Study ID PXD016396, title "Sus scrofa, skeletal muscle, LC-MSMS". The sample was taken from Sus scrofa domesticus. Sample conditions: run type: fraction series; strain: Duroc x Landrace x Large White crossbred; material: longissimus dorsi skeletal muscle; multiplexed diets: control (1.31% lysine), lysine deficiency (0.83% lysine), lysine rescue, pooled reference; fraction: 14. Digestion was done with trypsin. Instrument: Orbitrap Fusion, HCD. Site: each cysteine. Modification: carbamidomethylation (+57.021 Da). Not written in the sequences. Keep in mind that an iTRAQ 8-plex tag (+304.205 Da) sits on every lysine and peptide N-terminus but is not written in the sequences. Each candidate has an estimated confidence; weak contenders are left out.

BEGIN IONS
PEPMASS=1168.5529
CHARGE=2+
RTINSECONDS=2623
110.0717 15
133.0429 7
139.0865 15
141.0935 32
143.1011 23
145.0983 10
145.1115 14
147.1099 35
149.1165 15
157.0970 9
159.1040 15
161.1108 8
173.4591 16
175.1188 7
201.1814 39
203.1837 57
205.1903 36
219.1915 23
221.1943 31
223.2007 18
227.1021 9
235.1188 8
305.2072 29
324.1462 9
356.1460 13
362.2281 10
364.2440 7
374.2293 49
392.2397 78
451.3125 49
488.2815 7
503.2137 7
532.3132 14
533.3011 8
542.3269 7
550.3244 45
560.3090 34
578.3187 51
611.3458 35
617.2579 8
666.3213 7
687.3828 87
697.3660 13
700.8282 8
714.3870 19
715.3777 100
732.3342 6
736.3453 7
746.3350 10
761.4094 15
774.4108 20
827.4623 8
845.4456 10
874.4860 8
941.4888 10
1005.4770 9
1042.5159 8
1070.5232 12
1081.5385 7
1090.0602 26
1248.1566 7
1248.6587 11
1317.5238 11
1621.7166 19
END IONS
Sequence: SWHPEEFNCAYCK
Est. probability: 99%
Modifications: only the fixed ones | Calculated mass: 2335.0975 Da | Matched intensity: 51% | Cleavages seen: 10 of 12 | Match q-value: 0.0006 | Neutral mass: 2335.091 Da
Labelled peaks: immonium H = 110.0717, immonium C(cam) = 133.0429, internal PE = 227.1021, internal HP = 235.1188, internal WH = 324.1462, internal PEE = 356.1460, a1 = 364.2440, b1 = 392.2397, y1 = 451.3125, internal PEEF = 503.2137, a2 = 550.3244, b2-H2O = 560.3090, b2 = 578.3187, y2 = 611.3458, internal PEEFN = 617.2579, b8²⁺ = 666.3213, a3 = 687.3828, b3-H2O = 697.3660, b3 = 715.3777, b9²⁺ = 746.3350, y3 = 774.4108, y4 = 845.4456, b5 = 941.4888, y5 = 1005.4770, a6 = 1042.5159, b6 = 1070.5232, y10 = 1621.7166